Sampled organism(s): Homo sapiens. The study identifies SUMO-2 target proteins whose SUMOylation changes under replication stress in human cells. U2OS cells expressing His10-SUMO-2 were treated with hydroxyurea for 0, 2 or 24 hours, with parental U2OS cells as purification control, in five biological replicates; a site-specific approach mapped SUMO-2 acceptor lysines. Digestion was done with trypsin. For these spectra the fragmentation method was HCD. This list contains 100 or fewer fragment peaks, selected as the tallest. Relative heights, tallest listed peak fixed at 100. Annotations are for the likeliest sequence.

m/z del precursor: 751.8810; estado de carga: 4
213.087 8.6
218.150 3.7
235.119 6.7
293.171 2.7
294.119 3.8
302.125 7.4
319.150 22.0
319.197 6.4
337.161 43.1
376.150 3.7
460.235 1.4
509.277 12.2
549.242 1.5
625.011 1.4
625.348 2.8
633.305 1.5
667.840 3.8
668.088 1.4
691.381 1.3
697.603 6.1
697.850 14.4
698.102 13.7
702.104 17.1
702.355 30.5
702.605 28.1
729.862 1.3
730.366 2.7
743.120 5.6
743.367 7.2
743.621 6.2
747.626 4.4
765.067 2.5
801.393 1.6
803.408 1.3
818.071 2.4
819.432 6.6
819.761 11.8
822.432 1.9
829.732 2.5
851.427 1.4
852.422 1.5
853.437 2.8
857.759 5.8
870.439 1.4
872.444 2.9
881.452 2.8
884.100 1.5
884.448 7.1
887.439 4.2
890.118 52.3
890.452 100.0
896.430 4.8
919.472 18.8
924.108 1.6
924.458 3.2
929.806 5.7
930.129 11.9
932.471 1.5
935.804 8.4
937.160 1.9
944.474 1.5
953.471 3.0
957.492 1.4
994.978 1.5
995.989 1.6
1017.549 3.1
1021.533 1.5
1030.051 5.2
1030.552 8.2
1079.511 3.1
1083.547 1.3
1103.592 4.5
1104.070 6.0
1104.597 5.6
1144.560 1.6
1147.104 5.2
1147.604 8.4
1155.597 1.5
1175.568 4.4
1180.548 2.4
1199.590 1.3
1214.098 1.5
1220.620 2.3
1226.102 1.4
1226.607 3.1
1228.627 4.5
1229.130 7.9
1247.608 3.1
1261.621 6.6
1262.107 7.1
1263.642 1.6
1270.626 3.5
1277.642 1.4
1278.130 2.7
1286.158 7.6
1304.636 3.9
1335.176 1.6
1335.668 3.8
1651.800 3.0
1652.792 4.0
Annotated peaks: 218.150 y2; 319.150 b3-H2O; 319.197 y3; 337.161 b3; 376.150 PDY internal; 509.277 y8^2; 549.242 b5; 625.011 y16^3; 625.348 y16^3 isotope; 667.840 y23^4; 668.088 y23^4 isotope; 702.104 y24^4; 702.355 y12^2; 747.626 precursor-NH3^4; 765.067 y20^3; 801.393 b14^2; 819.432 y21^3; 819.761 y21^3 isotope; 857.759 y22^3; 870.439 b16-H2O^2; 890.118 y23^3; 890.452 y23^3 isotope; 929.806 b24^3; 935.804 y24^3; 953.471 b25^3; 1017.549 y8; 1021.533 y18-NH3^2; 1030.051 y18^2; 1030.552 y18^2 isotope; 1103.592 y19^2; 1147.104 y20^2; 1147.604 y20^2 isotope; 1214.098 b21-NH3^2; 1228.627 y21^2; 1229.130 y21^2 isotope; 1270.626 b22-NH3^2; 1277.642 y22-NH3^2; 1286.158 y22^2; 1304.636 y11
Call: AQHPDYSFGELSRLVGTEWRNLETAK
Confidence: very strong, 99%
Mods: none | Formula: C133H202N38O42 | Matched intensity: 61%